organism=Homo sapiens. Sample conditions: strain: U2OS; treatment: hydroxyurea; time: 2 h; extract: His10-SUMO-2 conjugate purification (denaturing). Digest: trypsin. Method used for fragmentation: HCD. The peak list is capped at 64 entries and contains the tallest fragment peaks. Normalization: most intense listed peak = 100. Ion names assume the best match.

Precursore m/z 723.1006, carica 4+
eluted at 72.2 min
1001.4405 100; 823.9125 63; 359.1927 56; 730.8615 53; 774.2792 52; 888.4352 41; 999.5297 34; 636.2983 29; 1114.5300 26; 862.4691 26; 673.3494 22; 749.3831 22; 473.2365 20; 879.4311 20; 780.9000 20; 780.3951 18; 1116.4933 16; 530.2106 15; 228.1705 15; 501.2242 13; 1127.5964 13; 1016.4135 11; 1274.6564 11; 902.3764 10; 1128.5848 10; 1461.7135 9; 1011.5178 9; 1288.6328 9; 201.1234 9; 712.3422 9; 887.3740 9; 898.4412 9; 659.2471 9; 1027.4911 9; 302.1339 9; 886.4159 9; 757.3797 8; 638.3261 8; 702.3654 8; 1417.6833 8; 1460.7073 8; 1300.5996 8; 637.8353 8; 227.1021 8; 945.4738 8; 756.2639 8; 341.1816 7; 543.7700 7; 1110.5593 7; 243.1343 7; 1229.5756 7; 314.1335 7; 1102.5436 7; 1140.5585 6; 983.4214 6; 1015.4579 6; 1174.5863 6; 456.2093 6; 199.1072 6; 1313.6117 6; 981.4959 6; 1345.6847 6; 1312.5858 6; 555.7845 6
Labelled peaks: 359.19 y3 +PDK, 473.24 y4 +N, 636.30 y5 +Y, 749.38 y6 +I, 862.47 y7 +L, 999.53 y8 +H, 1127.60 y9 +Q, 1274.66 y10 +F, 637.84 y10++, 1345.68 y11 +A, 673.35 y11++, 1460.71 y12 +D, 730.86 y12++, 780.40 y13++ +V, 823.91 y14++ +S, 888.44 y15++ +E, 228.17 b2 +VK, 757.38 b7, 886.42 b8 +E, 1001.44 b9 +D, 501.22 b9++, 1114.53 b10 +L, 341.18 y3-H2O, 456.21 y4-NH3, 1110.56 y9-NH3, 555.78 y9-NH3++, 879.43 y15-H2O++, 983.42 b9-H2O, 1312.59 b12-H2O, 199.11 internal-PE-CO, 227.10 internal-PE, 243.13 internal-LE, 302.13 internal-SVD, 314.13 internal-PES, 530.21 internal-PESTD, 780.90 y13++ isotope, 1461.71 y12 isotope
Interpretation: VKPESTDEDLESVDAFQHLIYNPDK, 99%
Elemental formula: C127H193N31O46
Error: +0.6 ppm
Intensity explained: 73%
Cleavages seen: 17 of 24
Source protein: Zinc finger protein 644 (ZNF644, Q9H582)
Residues: 345-369
Protein's organism: Homo sapiens
Measured neutral mass: 2888.373 Da